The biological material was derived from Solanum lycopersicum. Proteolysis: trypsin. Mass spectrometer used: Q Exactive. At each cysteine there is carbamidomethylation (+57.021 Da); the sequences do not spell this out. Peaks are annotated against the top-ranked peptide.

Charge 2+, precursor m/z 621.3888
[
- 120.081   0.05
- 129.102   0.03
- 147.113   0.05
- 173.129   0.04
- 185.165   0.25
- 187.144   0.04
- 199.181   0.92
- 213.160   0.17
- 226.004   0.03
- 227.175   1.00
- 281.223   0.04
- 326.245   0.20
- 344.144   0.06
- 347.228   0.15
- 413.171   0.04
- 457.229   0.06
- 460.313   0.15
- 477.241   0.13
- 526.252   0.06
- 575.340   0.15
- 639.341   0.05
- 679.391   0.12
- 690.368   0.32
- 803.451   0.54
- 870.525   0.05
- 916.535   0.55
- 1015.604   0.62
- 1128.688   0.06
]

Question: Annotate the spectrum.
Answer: y1 +K = 147.113 | y3 +SI = 347.228 | y4 +L = 460.313 | y5 +D = 575.340 | y6 +D = 690.368 | y7 +L = 803.451 | y8 +L = 916.535 | y9 +V = 1015.604 | y10 +L = 1128.688 | b2 +IL = 227.175 | b3 +V = 326.245 | y1-H2O = 129.102 | a2 = 199.181 | int(LV-CO) = 185.165 | int(LV) = 213.160 | int(LDD) = 344.144 | int(LLDD) = 457.229

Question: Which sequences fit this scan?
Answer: ILVLLDDLSIK
Estimated confidence: 99%

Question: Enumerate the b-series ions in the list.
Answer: b2 and b3.

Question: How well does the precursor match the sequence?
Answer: That is an error of -1.0 ppm, since the calculated m/z is 621.3894.

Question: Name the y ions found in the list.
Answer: y1, y3, y4, y5, y6, y7, y8, y9 and y10.